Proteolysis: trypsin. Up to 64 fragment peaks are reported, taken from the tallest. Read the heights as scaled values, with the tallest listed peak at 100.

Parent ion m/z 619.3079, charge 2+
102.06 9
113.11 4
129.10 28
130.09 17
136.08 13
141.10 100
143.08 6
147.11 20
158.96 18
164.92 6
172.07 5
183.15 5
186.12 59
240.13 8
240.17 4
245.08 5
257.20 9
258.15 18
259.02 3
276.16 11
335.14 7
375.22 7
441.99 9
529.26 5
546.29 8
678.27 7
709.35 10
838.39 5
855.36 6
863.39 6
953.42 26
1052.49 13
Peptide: [Carbamidomethyl]-KVDEYGNVEK
Estimated probability: 80%
Other candidates: K[Carbamidomethyl]VDEYGNVEK (10%)
The fragments leave the site open.
Measured neutral mass: 1236.601 Da
Fragment annotation for the leading candidate:
186.12: b1
129.10: y1-H2O
953.42: y8
147.11: y1
258.15: y2-H2O
130.09: y1-NH3
1052.49: y9
136.08: Imm-Y
276.16: y2
709.35: y6
257.20: a2
102.06: Imm-E
546.29: y5
335.14: internal YGN
375.22: y3
863.39: b7
529.26: b4
838.39: y7
245.08: internal DE
172.07: internal GN